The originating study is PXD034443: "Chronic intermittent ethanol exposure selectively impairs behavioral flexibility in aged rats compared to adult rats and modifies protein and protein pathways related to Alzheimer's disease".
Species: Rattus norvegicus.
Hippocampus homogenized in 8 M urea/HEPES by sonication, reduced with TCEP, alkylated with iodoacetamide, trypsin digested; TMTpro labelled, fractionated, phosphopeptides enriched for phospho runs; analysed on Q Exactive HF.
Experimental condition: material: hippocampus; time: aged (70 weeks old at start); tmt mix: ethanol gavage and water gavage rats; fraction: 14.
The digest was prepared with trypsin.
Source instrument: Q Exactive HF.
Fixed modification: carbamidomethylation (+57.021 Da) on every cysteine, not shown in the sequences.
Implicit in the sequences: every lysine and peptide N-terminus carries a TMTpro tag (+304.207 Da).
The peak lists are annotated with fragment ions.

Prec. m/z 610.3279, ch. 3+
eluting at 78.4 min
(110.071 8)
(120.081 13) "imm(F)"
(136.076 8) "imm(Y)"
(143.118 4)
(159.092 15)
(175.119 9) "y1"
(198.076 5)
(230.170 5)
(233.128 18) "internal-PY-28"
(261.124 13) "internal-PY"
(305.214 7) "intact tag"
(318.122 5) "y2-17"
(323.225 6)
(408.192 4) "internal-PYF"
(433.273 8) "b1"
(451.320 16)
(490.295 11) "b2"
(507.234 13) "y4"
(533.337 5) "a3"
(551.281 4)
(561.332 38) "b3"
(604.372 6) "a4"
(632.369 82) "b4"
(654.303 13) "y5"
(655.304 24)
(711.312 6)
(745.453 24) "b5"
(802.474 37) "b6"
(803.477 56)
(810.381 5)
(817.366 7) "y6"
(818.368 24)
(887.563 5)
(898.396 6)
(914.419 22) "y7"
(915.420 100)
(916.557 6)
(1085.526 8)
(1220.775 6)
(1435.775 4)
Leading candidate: QGAALGIPYFTACR
How sure: almost certain, 99%
Runners-up: none in contention
Mods: only the fixed ones; Molecular formula: C76[13C]7H130N20[15N]2O22S; Monoisotopic mass: 1827.9626 Da; Bonds covered: 11 of 13; Protein's organism: Rattus norvegicus; Neutral mass: 1827.962 Da